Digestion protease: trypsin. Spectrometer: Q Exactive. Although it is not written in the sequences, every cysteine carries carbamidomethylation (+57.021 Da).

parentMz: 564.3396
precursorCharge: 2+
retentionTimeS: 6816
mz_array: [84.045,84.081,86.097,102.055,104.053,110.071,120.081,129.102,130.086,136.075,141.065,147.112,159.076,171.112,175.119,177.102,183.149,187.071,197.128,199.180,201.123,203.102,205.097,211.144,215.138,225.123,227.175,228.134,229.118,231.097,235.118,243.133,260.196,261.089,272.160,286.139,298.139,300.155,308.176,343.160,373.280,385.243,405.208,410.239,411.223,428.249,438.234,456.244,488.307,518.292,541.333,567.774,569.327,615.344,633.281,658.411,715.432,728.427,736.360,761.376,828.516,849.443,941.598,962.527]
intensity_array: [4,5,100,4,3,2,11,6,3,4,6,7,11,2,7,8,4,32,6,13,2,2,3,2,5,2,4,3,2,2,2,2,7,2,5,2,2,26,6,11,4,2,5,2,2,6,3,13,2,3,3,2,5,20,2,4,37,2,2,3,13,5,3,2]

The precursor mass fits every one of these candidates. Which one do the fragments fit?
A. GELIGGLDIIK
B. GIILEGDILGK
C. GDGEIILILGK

A, which is GELIGGLDIIK. Counting the matched b and y ions gives 10 for A, 2 for B and 1 for C.

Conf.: 99%
Interpreted peaks: 86.097 (imm(L/I)) | 715.432 (y(7)) | 187.071 (b(2)) | 300.155 (b(3)) | 199.180 (int. LI-CO) | 828.516 (y(8)) | 343.160 (int. GGLD) | 159.076 (a(2)) | 147.112 (y(1)) | 260.196 (y(2)) | 129.102 (y(1)-H2O) | 272.160 (a(3)) | 215.138 (int. EL-CO) | 84.081 (imm(K-NH3)) | 658.411 (y(6)) | 84.045 (imm(E-H2O)) | 102.055 (imm(E)) | 227.175 (int. LI) | 373.280 (y(3)) | 130.086 (y(1)-NH3) | 228.134 (int. IGG) | 941.598 (y(9)) | 488.307 (y(4)) | 201.123 (int. LD-CO) | 225.123 (int. EL-H2O) | 229.118 (int. LD) | 286.139 (int. GLD) | 243.133 (int. EL) | 171.112 (int. IG)
Another precursor seems to contribute: TEPHTGLLLLPITER [z=3] - 175.119 (y(1)) | 231.097 (b(2)) | 405.208 (y(3)) | 518.292 (y(4)) | 615.344 (y(5)) | 728.427 (y(6)) | 736.360 (b(7)) | 849.443 (b(8)) | 962.527 (b(9))